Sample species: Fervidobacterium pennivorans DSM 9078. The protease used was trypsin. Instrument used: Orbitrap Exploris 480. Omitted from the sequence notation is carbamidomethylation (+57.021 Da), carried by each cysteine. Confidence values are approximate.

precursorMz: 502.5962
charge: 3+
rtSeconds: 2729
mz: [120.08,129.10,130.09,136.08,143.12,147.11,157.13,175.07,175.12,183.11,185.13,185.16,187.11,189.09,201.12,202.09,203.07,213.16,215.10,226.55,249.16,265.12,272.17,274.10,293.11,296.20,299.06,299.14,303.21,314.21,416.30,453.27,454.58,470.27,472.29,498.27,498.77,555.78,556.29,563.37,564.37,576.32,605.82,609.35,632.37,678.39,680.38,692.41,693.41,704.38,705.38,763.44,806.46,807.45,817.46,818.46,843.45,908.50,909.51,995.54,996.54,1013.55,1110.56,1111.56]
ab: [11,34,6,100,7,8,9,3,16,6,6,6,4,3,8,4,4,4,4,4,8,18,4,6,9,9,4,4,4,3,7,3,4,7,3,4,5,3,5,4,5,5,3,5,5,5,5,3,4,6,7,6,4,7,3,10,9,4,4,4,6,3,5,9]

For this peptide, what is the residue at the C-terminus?
Arginine, symbol R.

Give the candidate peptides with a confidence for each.
LYSEGIYAHSIPR (confidence 0.95)

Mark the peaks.
136.08 (imm(Y)), 175.12 (y1), 249.16 (a2), 272.17 (y2), 274.10 (int. SEG), 472.29 (y4), 498.27 (y9-H2O^2), 609.35 (y5), 680.38 (y6), 843.45 (y7), 995.54 (y9-H2O), 1013.55 (y9)

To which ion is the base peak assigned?
m/z 136.08 is assigned as imm(Y), that is, the immonium ion of tyrosine.

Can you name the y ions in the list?
y1, y2, y4, y5, y6, y7 and y9.